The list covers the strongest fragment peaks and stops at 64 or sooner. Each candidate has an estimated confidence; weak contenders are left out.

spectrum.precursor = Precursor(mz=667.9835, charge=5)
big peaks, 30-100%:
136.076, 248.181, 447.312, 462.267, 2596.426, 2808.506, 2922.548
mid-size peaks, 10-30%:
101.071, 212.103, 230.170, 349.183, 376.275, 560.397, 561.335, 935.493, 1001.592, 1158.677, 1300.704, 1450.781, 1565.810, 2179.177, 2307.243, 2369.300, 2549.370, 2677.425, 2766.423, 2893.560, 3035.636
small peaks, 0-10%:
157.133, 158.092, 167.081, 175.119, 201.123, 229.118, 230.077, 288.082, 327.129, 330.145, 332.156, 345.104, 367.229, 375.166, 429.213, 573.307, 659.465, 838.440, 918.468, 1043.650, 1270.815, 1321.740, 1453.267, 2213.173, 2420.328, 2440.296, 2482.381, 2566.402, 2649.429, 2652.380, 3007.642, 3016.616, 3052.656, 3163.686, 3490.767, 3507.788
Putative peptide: (+229.16)-EVDLK(+229.16)DYEDQQK(+229.16)QLEQVIAK(+229.16), probability 0.99
Modified residues: a TMT 6/10/11-plex tag on the N-terminus, a TMT 6/10/11-plex tag on K5, a TMT 6/10/11-plex tag on K12 and a TMT 6/10/11-plex tag on K20; Molecular formula: C137[13C]16H251N31[15N]4O46; Calculated monoisotopic mass: 3334.8796 Da; Error: +0.5 ppm; Bond coverage: 14 of 19; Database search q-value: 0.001
Ions assigned:
101.071 immonium Q
136.076 immonium Y
230.170 cleaved tag
376.275 y1
447.312 y2
560.397 y3
573.307 b3
659.465 y4
838.440 b10-H2O++
1043.650 b5
1158.677 b6
1321.740 b7
1450.781 b8
1565.810 b9
2179.177 b12
2307.243 b13
2420.328 b14
2549.370 b15
2649.429 a16
2677.425 b16

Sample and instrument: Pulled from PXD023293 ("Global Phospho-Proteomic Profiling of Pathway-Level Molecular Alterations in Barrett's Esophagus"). Biological source: Homo sapiens. Protease for the digest: trypsin. MS instrument: Q Exactive HF-X. Where isotope peaks gave a fragment's charge, it was converted to its singly charged m/z.